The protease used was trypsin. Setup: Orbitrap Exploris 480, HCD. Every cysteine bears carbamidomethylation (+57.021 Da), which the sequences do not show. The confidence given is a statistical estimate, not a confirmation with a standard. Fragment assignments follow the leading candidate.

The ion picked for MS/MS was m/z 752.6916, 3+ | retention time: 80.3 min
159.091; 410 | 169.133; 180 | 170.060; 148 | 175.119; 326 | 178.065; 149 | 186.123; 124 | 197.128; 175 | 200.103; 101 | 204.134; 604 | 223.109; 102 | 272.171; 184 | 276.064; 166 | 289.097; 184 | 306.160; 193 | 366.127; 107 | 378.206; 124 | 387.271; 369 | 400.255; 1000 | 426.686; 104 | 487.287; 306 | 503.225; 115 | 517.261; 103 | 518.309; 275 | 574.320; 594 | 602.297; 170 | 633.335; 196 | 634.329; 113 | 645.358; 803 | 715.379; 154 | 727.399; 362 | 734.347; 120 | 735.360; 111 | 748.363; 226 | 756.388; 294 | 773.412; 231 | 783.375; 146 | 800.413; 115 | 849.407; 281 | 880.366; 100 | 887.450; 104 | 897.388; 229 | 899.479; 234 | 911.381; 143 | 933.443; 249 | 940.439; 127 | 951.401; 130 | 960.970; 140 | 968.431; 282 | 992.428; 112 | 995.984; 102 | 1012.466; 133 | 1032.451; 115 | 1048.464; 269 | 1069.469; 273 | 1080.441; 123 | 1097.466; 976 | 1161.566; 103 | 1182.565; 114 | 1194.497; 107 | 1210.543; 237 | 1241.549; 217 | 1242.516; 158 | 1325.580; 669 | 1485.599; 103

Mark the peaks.
y1 +R = 175.119, y2 +P = 272.171, y4 +VF = 518.309, y5 +D = 633.335, y6 +N(deam) = 748.363, y7 +T = 849.407, y8 +Y = 1012.466, y11 +GGD = 1241.549, b4 = 503.225, b5 +V = 602.297, b6 +L = 715.379

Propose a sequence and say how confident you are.
KCDVVLTAQGGDYTN(deam)DVFPR
Estimated probability: 0.99

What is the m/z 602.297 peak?
m/z 602.297 = b5; the first 5 residues (KCDVV), charge 1+.

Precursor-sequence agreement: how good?
That is an error of +0.1 ppm, since the calculated m/z is 752.6916.